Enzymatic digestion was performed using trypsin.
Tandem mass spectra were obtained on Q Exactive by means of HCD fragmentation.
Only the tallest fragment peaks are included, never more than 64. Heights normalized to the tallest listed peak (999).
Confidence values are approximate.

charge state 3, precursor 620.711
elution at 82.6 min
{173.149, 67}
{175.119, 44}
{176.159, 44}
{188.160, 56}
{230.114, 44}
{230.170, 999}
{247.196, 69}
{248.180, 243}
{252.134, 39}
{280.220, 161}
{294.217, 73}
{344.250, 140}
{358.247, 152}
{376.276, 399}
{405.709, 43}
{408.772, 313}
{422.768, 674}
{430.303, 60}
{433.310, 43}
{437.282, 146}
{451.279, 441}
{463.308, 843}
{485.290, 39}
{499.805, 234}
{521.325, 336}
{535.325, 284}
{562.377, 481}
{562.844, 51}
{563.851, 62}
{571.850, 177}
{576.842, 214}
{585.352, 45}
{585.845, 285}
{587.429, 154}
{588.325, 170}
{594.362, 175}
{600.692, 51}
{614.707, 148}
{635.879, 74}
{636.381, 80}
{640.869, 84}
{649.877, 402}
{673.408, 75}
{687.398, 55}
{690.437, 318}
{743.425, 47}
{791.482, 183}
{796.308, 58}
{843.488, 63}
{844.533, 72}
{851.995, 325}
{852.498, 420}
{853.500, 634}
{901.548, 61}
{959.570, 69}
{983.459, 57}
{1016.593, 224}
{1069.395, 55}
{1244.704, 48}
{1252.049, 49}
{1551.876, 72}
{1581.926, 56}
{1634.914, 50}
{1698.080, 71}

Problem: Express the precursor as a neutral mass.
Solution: It comes to 1859.111 Da, via (m/z − 1.00728) × 3.

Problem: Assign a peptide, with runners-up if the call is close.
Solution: [TMT6plex]-K[TMT6plex]QEGPATQVSK[TMT6plex]
Confidence: confident, 99%
Alternative assignments: n/a

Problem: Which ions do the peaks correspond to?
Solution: 230.170 is intact tag; 463.308 is y2; 422.768 is b3^2; 562.377 is y3; 451.279 is b4^2; 649.877 is b8^2; 376.276 is y1; 690.437 is y4; 585.845 is b7^2; 535.325 is b6^2; 499.805 is b5^2; 1016.593 is y8; 576.842 is b7-H2O^2; 791.482 is y5; 587.429 is b1; 358.247 is b2^2; 614.707 is precursor-H2O^3; 640.869 is b8-H2O^2; 673.408 is y4-NH3; 294.217 is b1^2; 844.533 is b3; 959.570 is y7; 901.548 is b4; 230.114 is internal TQ

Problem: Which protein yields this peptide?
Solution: Treacle protein (TCOF1, Q13428), residues 1054 to 1064.

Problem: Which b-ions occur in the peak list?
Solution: b1, b2, b3, b4, b5, b6, b7 and b8.

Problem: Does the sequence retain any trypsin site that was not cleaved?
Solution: The peptide has 1, after K1.